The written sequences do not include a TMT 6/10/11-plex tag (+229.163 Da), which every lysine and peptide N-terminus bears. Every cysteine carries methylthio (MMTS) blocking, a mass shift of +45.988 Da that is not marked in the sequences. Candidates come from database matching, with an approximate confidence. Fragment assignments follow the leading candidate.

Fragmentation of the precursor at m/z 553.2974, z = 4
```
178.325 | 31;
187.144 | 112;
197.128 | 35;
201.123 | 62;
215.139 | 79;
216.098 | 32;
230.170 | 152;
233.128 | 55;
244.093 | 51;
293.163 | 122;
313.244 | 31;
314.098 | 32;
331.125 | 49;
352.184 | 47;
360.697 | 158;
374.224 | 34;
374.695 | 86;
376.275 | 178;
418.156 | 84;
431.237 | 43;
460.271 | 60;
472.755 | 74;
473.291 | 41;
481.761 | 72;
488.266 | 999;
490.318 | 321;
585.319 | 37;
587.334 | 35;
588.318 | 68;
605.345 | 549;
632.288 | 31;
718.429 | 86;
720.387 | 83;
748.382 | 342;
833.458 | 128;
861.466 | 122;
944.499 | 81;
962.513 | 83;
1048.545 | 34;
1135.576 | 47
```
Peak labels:
| m/z | ion |
|---|---|
| 376.275 | y(1) |
| 490.318 | y(2) |
| 605.345 | y(3) |
| 718.429 | y(4) |
| 833.458 | y(5) |
| 1048.545 | y(7) |
| 1135.576 | y(8) |
| 374.224 | b(2) |
| 488.266 | b(3) |
| 585.319 | b(4) |
| 748.382 | b(5) |
| 861.466 | b(6) |
| 962.513 | b(7) |
| 473.291 | y(2)-NH3 |
| 587.334 | y(3)-H2O |
| 588.318 | y(3)-NH3 |
| 944.499 | b(7)-H2O |
| 460.271 | a(3) |
| 720.387 | a(5) |
| 187.144 | int IT-CO |
| 197.128 | int IT-H2O |
| 201.123 | int LS |
| 215.139 | int IT |
| 216.098 | int SQ |
| 244.093 | int QD |
| 331.125 | int SQD |
| 418.156 | int SSQD |
| 230.170 | whole tag |
Proposed peptide: SGNPYITLSSQDIN[Deamidated]NK
Estimated probability: 98%
Runners-up: none close
PTMs: deamidation on N14
Precursor error: -1.2 ppm
Share of listed intensity explained: 84%
Bonds covered: 13 of 15
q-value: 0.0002
From protein: Alpha-actinin-3 (Actn3, O88990)
Location: 601-616
Taxon: Mus musculus
Measured neutral mass: 2209.160 Da

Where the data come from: Organism(s): Mus musculus. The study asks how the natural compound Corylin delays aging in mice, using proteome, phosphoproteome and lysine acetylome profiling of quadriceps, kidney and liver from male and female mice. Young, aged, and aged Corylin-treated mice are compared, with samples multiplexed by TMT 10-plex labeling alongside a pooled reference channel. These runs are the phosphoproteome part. The sample: strain: C57BL/6J; material: quadriceps muscle; extract: TiO2 phosphopeptide enrichment (acetyl-lysine flow-through); sex: female; mixed groups: young, aged, aged + Corylin, pooled reference. Proteins were digested with trypsin. What were the spectra measured on? Orbitrap Fusion Lumos.